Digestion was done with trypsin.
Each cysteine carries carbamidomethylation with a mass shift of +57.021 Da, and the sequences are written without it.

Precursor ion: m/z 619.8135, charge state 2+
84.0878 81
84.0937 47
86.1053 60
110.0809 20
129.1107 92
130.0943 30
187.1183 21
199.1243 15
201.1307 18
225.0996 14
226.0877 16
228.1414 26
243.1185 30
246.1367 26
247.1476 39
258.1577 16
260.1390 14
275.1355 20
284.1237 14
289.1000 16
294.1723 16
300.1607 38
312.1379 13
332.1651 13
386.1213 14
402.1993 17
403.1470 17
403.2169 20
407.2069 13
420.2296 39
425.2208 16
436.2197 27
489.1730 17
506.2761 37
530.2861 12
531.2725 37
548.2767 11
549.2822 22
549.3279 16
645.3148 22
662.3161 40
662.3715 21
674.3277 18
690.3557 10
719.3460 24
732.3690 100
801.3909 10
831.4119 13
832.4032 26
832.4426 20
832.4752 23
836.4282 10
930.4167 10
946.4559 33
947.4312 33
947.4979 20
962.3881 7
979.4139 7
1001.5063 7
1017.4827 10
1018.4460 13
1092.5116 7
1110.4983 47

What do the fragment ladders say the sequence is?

Taking the precursor at m/z 619.8135 with its charge of 2+, we get a neutral mass of 1237.612 Da.

Beginning at water plus a proton (19.018), read the y ions from the C-terminus:
y(n) 420.2296: +401.2118 = a stretch of undetermined residues
y(n) 548.2767: +128.0471 = Q
y(n) 662.3161: +114.0394 = N
y(n) 947.4312: +285.1151 = a stretch of undetermined residues
y(n) 1110.4983: +163.0671 = Y
MH+ minus the last y ion: 128.12 = K

b series (read from the N-terminus; start 1.007, a proton):
b(n) 407.2069: +406.1996 = a stretch of undetermined residues
b(n) 1092.5116: +685.3047 = a stretch of undetermined residues
From the final b ion to the full peptide (MH+, water subtracted): 128.10 = K

The complement of y 947.4312 lies 115.01 from b 407.2069: D
The complement of y 662.3161 lies 170.10 from b 407.2069: a mass that would fit A + V, or G + L/I
The complement of y 420.2296 lies 273.11 from b 1092.5116: a mass that would fit C(+57.02) + L/I, or S + W

From these steps alone: KYD<170.10>NQ<273.11>K.

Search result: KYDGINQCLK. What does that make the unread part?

170.10: GI, 170.106 by calculation
273.11: C(+57.02)L, 273.115 by calculation
Whole peptide: calculated 1237.613 Da, measured 1237.612.

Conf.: almost certain
Matched peaks:
mz,ion
1110.4983,y9
662.3161,y5
420.2296,y3
531.2725,y4-NH3
947.4312,y8
645.3148,y5-NH3
275.1355,b2-NH3
403.2169,y3-NH3
832.4426,y7
674.3277,b6-NH3
407.2069,b3
548.2767,y4
930.4167,y8-NH3
801.3909,b7-H2O
962.3881,b8-NH3
979.4139,b8
1092.5116,b9